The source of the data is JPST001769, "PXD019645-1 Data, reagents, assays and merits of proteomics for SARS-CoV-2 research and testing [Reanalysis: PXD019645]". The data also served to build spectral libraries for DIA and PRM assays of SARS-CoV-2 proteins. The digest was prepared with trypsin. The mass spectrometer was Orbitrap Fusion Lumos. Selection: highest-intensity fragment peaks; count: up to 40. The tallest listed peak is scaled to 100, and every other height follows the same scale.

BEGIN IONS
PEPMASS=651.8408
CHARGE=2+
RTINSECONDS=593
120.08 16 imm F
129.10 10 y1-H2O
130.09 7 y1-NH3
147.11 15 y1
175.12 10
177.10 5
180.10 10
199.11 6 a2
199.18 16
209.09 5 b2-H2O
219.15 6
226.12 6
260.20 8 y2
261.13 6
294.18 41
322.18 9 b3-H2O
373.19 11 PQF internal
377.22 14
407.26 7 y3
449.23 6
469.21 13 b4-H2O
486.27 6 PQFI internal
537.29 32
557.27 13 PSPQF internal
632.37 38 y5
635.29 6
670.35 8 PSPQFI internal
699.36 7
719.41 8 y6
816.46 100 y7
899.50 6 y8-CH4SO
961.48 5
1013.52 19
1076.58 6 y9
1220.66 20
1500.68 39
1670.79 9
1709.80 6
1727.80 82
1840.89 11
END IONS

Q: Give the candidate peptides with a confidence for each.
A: EPLM[Oxidation]PSPQFIK (confidence 99%)

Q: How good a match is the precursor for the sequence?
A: Calculated m/z 651.8418 implies an error of -1.5 ppm.

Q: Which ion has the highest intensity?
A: The peak at m/z 816.46 belongs to y7, i.e. the last 7 residues (PSPQFIK), charge 1+.

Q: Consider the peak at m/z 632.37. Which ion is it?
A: m/z 632.37 is assigned as y5, that is, the last 5 residues (PQFIK), charge 1+.

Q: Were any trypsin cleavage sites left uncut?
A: No site was missed.